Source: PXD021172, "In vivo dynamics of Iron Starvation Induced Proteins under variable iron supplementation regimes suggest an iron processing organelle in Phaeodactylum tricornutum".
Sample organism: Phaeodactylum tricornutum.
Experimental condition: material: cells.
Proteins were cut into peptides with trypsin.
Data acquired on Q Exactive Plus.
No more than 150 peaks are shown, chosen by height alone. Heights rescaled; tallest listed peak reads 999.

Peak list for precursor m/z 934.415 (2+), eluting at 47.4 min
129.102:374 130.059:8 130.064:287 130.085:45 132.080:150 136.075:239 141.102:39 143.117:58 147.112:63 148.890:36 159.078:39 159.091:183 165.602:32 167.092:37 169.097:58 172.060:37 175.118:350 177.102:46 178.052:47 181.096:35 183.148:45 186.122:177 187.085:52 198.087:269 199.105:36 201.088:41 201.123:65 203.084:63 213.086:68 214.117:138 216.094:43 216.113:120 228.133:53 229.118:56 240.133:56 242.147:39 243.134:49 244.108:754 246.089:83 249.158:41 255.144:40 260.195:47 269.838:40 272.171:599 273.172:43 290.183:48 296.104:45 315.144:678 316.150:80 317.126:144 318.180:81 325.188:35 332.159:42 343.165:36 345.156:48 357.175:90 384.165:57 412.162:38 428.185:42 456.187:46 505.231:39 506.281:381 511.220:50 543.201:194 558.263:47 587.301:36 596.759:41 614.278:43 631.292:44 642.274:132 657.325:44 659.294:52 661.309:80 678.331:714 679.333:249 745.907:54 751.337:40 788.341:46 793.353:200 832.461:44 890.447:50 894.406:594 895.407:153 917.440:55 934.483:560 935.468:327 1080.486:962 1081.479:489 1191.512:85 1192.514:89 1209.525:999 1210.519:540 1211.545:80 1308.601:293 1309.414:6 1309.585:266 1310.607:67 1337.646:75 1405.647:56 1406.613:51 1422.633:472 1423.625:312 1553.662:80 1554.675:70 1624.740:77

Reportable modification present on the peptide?
Yes, the following: carbamidomethylation on D11.

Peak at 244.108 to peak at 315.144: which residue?
The residue matching the gap of 71.036 is alanine (A), residue mass 71.037.

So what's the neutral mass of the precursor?
1866.815 Da, calculated as (m/z − 1.00728) × 2.

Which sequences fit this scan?
1) GWAMNVEWTDD(+57.02)PHPR (90%)

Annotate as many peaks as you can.
mz,ion
159.091,Imm-W
175.118,y(1)+
186.122,internal NV-CO
201.123,internal VE-CO
203.084,internal AM
214.117,internal NV
216.113,a(2)+
229.118,internal VE
244.108,b(2)+
246.089,internal MN
255.144,y(2)-NH3+
272.171,y(2)+
273.172,y(2)+ M+1
315.144,b(3)+
316.150,b(3)+ M+1
317.126,internal AMN
345.156,internal MNV
506.281,y(4)+
543.201,b(5)-NH3+
596.759,y(9)-NH3++
642.274,b(6)-NH3+
659.294,b(6)+
661.309,y(5)-NH3+
678.331,y(5)+
679.333,y(5)+ M+1
788.341,b(7)+
793.353,y(6)+
894.406,y(7)+
895.407,y(7)+ M+1
1080.486,y(8)+
1191.512,y(9)-H2O+
1192.514,y(9)-NH3+
1209.525,y(9)+
1210.519,y(9)+ M+1
1308.601,y(10)+
1422.633,y(11)+
1423.625,y(11)+ M+1
1553.662,y(12)+
1554.675,y(12)+ M+1